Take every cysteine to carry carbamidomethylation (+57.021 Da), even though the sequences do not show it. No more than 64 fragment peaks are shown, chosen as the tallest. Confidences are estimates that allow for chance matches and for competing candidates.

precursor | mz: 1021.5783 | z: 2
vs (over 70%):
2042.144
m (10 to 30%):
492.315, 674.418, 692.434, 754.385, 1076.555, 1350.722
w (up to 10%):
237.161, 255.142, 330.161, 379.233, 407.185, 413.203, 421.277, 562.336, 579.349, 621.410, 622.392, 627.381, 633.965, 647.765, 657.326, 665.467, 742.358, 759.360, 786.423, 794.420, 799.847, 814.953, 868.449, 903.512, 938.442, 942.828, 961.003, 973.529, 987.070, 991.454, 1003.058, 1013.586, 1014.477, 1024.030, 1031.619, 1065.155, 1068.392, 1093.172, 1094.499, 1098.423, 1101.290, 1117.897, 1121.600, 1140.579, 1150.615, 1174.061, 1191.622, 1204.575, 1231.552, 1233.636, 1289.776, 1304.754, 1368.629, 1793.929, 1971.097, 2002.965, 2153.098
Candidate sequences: {"APPLLSLPLCILPPGSGSPR": 0.90}
Mods: only the fixed ones; Molecular formula: C93H156N24O25S; Calculated monoisotopic mass: 2041.1394 Da; Precursor error: +1.3 ppm; Intensity explained: 69%; Bonds covered: 8 of 19; Species: Mus musculus; Observed mass: 2041.142 Da
Ions assigned: y2-NH3 (255.142), b4 (379.233), int(PPLL) (421.277), b5 (492.315), b6 (579.349), y7 (657.326), b7-H2O (674.418), b7 (692.434), y8 (754.385), y11 (1140.579), y13 (1350.722), y19 (1971.097), precursor (2042.144)

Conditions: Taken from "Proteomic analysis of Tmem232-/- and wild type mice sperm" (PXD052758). Organism of origin: Mus musculus. Recorded for this sample: material: sperm from caudal epididymis; time: 8 weeks old; multiplexed genotypes: Tmem232 knockout and wild type. The digesting enzyme was trypsin. The instrument was timsTOF Pro. The software merged each recognised isotope cluster into one peak at charge 1.